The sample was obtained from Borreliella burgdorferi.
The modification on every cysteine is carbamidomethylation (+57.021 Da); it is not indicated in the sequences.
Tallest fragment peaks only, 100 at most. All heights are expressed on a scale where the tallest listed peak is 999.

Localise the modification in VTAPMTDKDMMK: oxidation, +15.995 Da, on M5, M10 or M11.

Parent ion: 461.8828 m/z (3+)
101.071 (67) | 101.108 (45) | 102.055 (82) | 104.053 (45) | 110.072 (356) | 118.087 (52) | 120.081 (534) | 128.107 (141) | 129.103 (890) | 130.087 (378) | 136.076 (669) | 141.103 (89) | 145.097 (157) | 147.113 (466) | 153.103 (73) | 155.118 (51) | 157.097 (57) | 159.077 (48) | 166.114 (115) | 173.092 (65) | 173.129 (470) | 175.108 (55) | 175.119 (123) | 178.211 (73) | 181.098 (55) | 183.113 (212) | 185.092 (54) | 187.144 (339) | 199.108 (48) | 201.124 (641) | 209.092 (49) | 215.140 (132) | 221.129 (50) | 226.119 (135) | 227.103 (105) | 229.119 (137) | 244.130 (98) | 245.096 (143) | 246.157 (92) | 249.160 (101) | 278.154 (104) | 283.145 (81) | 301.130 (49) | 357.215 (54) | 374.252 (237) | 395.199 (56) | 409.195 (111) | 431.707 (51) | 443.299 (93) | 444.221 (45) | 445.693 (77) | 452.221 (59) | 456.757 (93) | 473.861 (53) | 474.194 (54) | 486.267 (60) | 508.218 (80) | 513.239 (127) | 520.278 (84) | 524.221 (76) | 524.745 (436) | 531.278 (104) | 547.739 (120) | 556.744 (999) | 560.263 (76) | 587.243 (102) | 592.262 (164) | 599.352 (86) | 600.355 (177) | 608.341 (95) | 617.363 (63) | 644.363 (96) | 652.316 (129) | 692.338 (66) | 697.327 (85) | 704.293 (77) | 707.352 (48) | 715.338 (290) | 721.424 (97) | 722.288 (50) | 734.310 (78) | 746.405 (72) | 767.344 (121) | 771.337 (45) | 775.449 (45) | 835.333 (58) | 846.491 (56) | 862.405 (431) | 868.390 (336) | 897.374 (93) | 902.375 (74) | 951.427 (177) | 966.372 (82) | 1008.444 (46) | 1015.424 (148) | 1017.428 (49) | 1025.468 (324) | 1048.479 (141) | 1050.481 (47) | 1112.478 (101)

The fragment evidence, y5 at 652.316, y6 at 767.344 and y7 at 868.390, agrees with M5 but not with M10. A modification at M5 accounts for y5 at 652.316, y6 at 767.344 and y7 at 868.390, whereas one at M11 does not. The answer is M5, corresponding to VTAPM[+15.9949]TDKDMMK.

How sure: 99%
Assignments:
101.108: immonium K
104.053: immonium M
129.103: y1-H2O
130.087: y1-NH3
147.113: y1
173.129: a2
183.113: b2-H2O
201.124: b2
278.154: y2
409.195: y3
508.218: y8(2+)
524.221: y4
524.745: y9-CH4SO(2+)
547.739: y9-H2O(2+)
556.744: y9(2+)
560.263: y10-CH4SO(2+)
592.262: y10(2+)
652.316: y5
704.293: int. PM[+15.9949]TDKD
767.344: y6
868.390: y7
951.427: y8-CH4SO
1015.424: y8
1048.479: y9-CH4SO
1112.478: y9